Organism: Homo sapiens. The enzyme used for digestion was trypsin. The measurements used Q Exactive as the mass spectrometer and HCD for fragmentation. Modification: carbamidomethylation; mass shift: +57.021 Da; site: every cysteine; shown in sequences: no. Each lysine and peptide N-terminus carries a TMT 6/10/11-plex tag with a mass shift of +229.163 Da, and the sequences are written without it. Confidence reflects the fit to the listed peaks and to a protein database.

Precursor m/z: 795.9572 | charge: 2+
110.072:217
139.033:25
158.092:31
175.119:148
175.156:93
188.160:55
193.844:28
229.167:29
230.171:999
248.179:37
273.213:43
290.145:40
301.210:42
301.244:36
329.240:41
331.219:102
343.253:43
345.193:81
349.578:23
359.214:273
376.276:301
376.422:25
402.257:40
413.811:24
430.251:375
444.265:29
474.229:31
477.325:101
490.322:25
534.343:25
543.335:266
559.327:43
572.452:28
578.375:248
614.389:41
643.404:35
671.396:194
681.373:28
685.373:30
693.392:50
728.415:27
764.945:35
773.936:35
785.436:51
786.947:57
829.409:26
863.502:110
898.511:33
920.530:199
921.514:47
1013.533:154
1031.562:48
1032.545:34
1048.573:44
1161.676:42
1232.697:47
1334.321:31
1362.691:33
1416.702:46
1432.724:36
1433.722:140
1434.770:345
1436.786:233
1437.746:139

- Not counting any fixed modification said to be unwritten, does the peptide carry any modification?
  No, there is none to report.

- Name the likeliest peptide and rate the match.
  EAIQGGLDTTK
Chance of being right: 99%

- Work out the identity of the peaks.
  whole tag at 230.171 | b2 at 430.251 | y1 at 376.276 | b1 at 359.214 | b3 at 543.335 | y3 at 578.375 | y7 at 920.530 | b4 at 671.396 | b8 at 1013.533 | y6 at 863.502 | a1 at 331.219 | y2 at 477.325 | prec-H2O(2+) at 786.947 | b6 at 785.436 | y4 at 693.392 | y8-NH3 at 1031.562 | y10 at 1232.697 | y8 at 1048.573 | y9 at 1161.676 | a2 at 402.257 | b7 at 898.511 | b5 at 728.415

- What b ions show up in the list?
  b1, b2, b3, b4, b5, b6, b7 and b8.

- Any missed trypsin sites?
  There are none.